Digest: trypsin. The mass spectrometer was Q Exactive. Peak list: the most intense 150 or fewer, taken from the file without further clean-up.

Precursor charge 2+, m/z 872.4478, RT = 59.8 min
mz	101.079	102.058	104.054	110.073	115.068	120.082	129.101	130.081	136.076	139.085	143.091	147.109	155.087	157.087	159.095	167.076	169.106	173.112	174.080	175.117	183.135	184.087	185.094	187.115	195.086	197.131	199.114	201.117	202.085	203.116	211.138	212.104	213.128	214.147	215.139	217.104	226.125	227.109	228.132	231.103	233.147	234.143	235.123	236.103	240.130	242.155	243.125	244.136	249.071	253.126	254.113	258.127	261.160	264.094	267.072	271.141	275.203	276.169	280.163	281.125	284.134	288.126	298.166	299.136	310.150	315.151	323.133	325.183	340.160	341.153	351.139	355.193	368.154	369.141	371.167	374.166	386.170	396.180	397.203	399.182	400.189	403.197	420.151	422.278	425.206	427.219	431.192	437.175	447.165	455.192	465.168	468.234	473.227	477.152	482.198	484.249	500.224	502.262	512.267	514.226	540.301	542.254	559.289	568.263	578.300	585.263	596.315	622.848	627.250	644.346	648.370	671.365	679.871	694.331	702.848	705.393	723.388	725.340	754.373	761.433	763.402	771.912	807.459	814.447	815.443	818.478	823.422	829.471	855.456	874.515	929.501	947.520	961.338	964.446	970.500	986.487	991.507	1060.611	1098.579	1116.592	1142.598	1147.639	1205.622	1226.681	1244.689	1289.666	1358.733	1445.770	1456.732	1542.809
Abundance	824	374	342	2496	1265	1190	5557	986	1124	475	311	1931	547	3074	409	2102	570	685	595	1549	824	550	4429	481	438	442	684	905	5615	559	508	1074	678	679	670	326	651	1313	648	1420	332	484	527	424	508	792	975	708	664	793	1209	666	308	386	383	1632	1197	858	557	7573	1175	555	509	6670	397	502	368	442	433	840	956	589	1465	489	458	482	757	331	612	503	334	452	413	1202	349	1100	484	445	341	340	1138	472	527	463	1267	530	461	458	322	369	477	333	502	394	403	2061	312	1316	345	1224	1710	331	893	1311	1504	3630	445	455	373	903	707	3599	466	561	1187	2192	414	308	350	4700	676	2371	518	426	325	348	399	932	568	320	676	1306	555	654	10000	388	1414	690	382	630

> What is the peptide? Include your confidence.
SNPSNPSIELGPEFKK, probability 99%

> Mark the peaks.
- 120.082: F immonium
- 129.101: y_1-H2O
- 185.094: internal PS
- 202.085: b_2
- 212.104: internal NP
- 271.141: a_3
- 276.169: internal FK
- 281.125: b_3-H2O
- 299.136: b_3
- 368.154: b_4-H2O
- 369.141: b_4-NH3
- 386.170: b_4
- 422.278: y_3
- 427.219: internal PSIE
- 431.192: internal GPEF
- 482.198: b_5-H2O
- 540.301: internal PSIEL
- 622.848: y_11^2
- 648.370: y_5
- 679.871: y_12^2
- 705.393: y_6
- 723.388: y_13^2
- 763.402: y_14-NH3^2
- 771.912: y_14^2
- 818.478: y_7
- 929.501: y_8-H2O
- 947.520: y_8
- 1060.611: y_9
- 1147.639: y_10
- 1226.681: y_11-H2O
- 1244.689: y_11
- 1358.733: y_12
- 1445.770: y_13
- 1542.809: y_14

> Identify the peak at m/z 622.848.
m/z 622.848, ion y_11^2, the last 11 residues (PSIELGPEFKK), charge 2+.

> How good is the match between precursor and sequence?
Referenced to the computed m/z of 872.4492, the error is -1.6 ppm.

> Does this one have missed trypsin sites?
1 missed, following K15.

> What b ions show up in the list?
b2, b3 and b4.